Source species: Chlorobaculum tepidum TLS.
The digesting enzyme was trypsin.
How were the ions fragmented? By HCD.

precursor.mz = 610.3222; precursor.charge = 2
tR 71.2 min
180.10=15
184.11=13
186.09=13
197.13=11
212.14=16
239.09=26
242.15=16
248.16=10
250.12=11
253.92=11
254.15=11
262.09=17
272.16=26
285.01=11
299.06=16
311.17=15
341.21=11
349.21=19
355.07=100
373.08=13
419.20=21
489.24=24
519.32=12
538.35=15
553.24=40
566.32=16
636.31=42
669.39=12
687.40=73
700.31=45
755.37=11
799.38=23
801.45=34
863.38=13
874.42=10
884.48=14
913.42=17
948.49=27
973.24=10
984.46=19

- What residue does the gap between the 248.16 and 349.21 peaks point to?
  Taking the difference yields 101.05, in agreement with threonine (T), residue mass 101.05.

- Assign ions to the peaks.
  248.16: y2 +TK | 349.21: y3 +T | 519.32: y5 +GL | 687.40: y7 +PA | 801.45: y8 +N | 948.49: y9 +M[Oxidation] | 272.16: b3 +TGI | 419.20: b4 +M[Oxidation] | 669.39: y7-H2O | 884.48: y9-CH4SO | 254.15: b3-H2O

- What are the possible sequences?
  TGIM[Oxidation]NPAGLTTK (secure, 99%)
Probably co-isolated: VAANYFSGM[Oxidation]SR [z=2] - 242.15: b3 | 553.24: y5 | 700.31: y6 | 863.38: y7